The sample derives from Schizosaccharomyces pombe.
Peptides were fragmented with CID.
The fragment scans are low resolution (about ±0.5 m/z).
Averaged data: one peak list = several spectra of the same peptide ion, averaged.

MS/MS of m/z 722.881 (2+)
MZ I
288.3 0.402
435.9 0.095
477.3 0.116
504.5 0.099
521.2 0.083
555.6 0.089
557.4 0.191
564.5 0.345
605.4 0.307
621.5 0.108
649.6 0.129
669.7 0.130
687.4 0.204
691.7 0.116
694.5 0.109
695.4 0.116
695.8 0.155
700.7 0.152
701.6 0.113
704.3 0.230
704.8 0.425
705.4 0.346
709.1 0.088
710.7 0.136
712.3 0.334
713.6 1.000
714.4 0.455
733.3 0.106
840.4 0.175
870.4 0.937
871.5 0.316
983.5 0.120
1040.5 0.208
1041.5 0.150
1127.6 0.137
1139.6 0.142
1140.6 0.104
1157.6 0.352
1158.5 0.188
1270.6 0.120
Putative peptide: FGLSGLHQTSEIR
Match probability: 99%
Runners-up: none found
Modified residues: none; Molecular formula: C63H101N19O20; Calculated mass: 1443.7470 Da; Matched intensity: 64%; Bond coverage: 9 of 12; Protein: Uncharacterized ABC transporter ATP-binding protein C16H5.08c (SPBC16H5.08c, O42943); Residues: 499-511; Order not shown by the fragments: G2-L3, T9-E11
Peak labels: y(2) (288.3), y(7)^2+ (435.9), b(6)-H2O (557.4), y(10)^2+ (564.5), y(5) (605.4), y(12)^2+ (649.6), b(7) (712.3), parent-H2O^2+ (713.6), y(6) (733.3), b(8) (840.4), y(7) (870.4), y(7) M+1 (871.5), y(8) (983.5), y(9) (1040.5), y(9) M+1 (1041.5), y(10) (1127.6), b(11)-H2O (1139.6), b(11)-H2O M+1 (1140.6), b(11) (1157.6), b(11) M+1 (1158.5), b(12) (1270.6)